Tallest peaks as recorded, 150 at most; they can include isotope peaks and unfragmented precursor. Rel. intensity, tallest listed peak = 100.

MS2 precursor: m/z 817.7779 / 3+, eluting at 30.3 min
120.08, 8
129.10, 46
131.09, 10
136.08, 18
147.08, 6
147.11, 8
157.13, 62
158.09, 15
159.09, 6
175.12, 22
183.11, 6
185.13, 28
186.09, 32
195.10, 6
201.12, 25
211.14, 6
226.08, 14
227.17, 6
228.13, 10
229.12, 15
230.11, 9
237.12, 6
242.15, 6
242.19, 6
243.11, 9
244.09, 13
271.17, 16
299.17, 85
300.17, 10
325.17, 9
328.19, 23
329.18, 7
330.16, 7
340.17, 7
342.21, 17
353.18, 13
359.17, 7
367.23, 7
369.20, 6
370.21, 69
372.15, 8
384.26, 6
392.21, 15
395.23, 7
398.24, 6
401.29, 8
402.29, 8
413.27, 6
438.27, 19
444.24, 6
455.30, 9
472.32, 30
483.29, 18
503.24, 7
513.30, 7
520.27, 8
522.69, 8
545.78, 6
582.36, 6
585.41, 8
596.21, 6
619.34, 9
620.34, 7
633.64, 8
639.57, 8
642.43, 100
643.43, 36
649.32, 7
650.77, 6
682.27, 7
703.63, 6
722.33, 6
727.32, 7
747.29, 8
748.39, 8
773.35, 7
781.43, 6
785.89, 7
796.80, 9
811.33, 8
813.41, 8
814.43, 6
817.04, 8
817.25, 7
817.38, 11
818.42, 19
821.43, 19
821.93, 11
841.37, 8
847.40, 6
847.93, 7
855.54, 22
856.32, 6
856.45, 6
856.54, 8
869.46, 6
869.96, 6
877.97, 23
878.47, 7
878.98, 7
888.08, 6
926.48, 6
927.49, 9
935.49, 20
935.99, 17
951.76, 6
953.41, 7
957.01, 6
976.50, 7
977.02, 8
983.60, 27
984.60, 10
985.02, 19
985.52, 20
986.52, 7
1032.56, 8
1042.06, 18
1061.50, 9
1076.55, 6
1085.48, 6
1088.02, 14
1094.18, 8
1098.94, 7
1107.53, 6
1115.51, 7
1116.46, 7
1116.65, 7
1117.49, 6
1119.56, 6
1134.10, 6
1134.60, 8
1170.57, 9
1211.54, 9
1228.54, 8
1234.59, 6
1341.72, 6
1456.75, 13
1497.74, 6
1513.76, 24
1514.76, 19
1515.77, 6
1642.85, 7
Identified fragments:
- y1, 175.12
- y3, 401.29
- y4, 472.32
- y5, 585.41
- y6, 642.43
- y8, 855.54
- y9, 983.60
- y12, 1341.72
- y13, 1456.75
- y14, 1513.76
- y15++, 821.43
- y16++, 877.97
- y17++, 935.49
- y18++, 985.02
- y21++, 1134.10
- b2, 185.13
- b3, 299.17
- b4, 370.21
- b5, 483.29
- b6, 582.36
- y1-NH3, 158.09
- y3-NH3, 384.26
- y4-NH3, 455.30
- y16-NH3++, 869.46
- y17-H2O++, 926.48
- y18-NH3++, 976.50
- y19-H2O++, 1032.56
- b4-NH3, 353.18
- b16-NH3++, 847.40
- a2, 157.13
- a3, 271.17
- a4, 342.21
- int(NA), 186.09
- int(NE-H2O), 226.08
- int(LL), 227.17
- int(LN), 228.13
- int(GIA), 242.15
- int(LK), 242.19
- int(QN), 243.11
- int(NE), 244.09
- int(IVD), 328.19
- int(NAIV), 398.24
- b3 iso1, 300.17
- y6 iso1, 643.43
- y15++ iso1, 821.93
- y8 iso1, 856.54
- y16-NH3++ iso1, 869.96
- y16++ iso1, 878.47
- y16++ iso2, 878.98
- y17++ iso1, 935.99
- y9 iso1, 984.60
- y18++ iso1, 985.52
- y21++ iso1, 1134.60
- y14 iso1, 1514.76
- y14 iso2, 1515.77
Likeliest peptide: ALNAIVDLKGDNEDQNVGIALLR
How sure: 99%
Mods: none; Elemental formula: C105H179N31O36; Calculated monoisotopic mass: 2450.3129 Da; Neutral mass: 2450.312 Da; Residues whose order the peaks leave open: A1-L2, N12-D14, N16-V17
Another precursor seems to contribute: DIENQYETQITQIEHEVSSSGQEVQSSAK/4 at m/z 816.88, with y1 147.11, b2 229.12, y4 392.21, y5 520.27, y6 619.34, y11 1107.53

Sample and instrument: Sample conditions: material: biological traces on historical clothing; extract: SDS-PAGE single band, trypsin digest. The digestion used trypsin. The measurements were made on Orbitrap Astral.